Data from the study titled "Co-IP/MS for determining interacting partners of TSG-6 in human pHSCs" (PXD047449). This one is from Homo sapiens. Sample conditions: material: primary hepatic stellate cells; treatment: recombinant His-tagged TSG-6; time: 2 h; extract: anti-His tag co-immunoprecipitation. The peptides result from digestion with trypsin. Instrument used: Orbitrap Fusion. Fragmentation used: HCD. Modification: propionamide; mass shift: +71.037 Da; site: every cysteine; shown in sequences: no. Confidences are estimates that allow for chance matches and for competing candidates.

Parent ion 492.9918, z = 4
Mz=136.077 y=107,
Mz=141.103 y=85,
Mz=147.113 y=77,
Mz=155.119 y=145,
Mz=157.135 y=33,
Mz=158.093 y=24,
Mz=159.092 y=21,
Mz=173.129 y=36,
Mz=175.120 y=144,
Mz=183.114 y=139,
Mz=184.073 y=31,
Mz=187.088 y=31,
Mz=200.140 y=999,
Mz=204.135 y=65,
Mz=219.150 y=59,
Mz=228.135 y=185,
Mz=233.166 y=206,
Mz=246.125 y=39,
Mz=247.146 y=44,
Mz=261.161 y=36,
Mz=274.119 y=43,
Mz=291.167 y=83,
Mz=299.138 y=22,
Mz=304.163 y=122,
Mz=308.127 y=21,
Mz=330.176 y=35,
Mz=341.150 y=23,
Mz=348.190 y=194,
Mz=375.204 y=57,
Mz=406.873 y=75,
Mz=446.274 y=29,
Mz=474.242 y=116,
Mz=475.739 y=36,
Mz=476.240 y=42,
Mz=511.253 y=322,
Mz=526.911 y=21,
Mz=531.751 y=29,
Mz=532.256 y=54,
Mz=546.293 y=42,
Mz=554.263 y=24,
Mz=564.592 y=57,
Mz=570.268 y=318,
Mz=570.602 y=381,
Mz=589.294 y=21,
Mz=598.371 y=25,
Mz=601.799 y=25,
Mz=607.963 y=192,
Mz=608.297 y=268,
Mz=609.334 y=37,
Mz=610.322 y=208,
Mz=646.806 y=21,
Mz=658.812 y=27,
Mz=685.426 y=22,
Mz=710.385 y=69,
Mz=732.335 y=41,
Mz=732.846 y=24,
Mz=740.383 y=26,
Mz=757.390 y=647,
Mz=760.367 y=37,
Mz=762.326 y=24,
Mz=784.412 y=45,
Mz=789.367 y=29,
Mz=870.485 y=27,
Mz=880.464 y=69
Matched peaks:
- y(1), 175.12
- y(2), 304.16
- y(4), 546.29
- y(7) 2+, 474.24
- y(8) 2+, 531.75
- y(9) 3+, 406.87
- y(12) 3+, 532.26
- y(13) 3+, 570.27
- y(14) 3+, 607.96
- b(2), 261.16
- b(3), 375.20
- y(1)-NH3, 158.09
- y(10)-NH3 2+, 658.81
- y(11)-NH3 2+, 732.34
- y(12)-NH3 2+, 789.37
- b(12)-NH3 2+, 760.37
- a(2), 233.17
- y(13) 3+ isotope, 570.60
- y(14) 3+ isotope, 608.30
Peptide: FLNNFDRDMNRLEER - very strong
Mods: none; Theoretical neutral mass: 1967.9272 Da; Bond coverage: 9 of 14; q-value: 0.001; Protein's organism: Homo sapiens; Order taken from the database: N4-D6, M9-R11, L12-E13